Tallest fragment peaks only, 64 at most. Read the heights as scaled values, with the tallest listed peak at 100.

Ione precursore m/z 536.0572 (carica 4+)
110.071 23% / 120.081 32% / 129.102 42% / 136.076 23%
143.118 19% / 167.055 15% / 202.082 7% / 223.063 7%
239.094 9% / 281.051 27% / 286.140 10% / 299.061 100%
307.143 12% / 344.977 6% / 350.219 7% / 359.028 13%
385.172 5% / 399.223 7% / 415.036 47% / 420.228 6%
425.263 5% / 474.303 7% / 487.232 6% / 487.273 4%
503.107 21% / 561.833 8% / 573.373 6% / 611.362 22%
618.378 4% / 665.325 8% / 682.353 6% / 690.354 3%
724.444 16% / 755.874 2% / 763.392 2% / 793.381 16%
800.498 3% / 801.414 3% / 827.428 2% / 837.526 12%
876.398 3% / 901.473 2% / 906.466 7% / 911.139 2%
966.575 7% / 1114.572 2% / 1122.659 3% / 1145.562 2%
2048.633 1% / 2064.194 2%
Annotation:
110.071 immonium H
611.362 y5
724.444 y6
793.381 b7
837.526 y7
286.140 int(GVE)
561.833 y10^2+
665.325 b6
350.219 b3
906.466 b8
399.223 int(IGVE)
966.575 y8
425.263 y3
618.378 y11^2+
1122.659 y10
Candidates, best first:
- VHIAEDQLIGVELLSVLHR (0.99)
Elemental formula: C96H161N27O28
Monoisotopic mass: 2140.2004 Da
Precursor mass error: -0.3 ppm
Matched intensity: 25%
Bond coverage: 10 of 18
Protein: HEAT repeat-containing protein 5B (HEATR5B, Q9P2D3)
Position in protein: 1629-1647
Species: Homo sapiens
Measured neutral mass: 2140.200 Da
Residues whose order the peaks leave open: V1-I3, A4-D6, G10-V11, S15-V16, L17-R19

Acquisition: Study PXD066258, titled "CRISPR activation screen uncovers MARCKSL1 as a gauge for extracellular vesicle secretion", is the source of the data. The sample derives from Homo sapiens. Enzyme: trypsin. Acquired with HCD fragmentation.